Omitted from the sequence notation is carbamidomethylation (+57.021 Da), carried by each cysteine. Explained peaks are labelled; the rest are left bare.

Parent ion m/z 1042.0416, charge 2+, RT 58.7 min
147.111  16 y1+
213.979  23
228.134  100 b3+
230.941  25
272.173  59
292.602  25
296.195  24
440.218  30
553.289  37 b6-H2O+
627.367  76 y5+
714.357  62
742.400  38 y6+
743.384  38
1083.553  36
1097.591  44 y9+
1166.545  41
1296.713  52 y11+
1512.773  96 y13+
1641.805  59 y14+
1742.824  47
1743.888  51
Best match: AGVLTESEAQELIDHMVLK
Match probability: 90%
Modifications: none | Theoretical neutral mass: 2082.0667 Da | Matched intensity: 53% | Bonds covered: 8 of 18 | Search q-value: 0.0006 | From protein: Formate acetyltransferase (pflB, E6MHQ6) | Organism: Pseudoramibacter alactolyticus | Measured neutral mass: 2082.069 Da | Stretches of unproven order: A1-V3, L4-T5, S7-E8, A9-Q10, E11-I13, H15-L18

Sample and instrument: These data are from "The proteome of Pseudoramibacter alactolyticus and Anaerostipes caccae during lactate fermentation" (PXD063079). Species listed for the study: Anaerostipes caccae and Pseudoramibacter alactolyticus. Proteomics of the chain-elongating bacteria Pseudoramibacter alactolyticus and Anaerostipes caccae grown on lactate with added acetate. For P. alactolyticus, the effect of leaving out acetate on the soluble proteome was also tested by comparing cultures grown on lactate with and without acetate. Recorded for this sample: material: cells; time: mid-exponential phase. Digestion of the proteins employed trypsin. MS instrument: Q Exactive | fragmentation: HCD.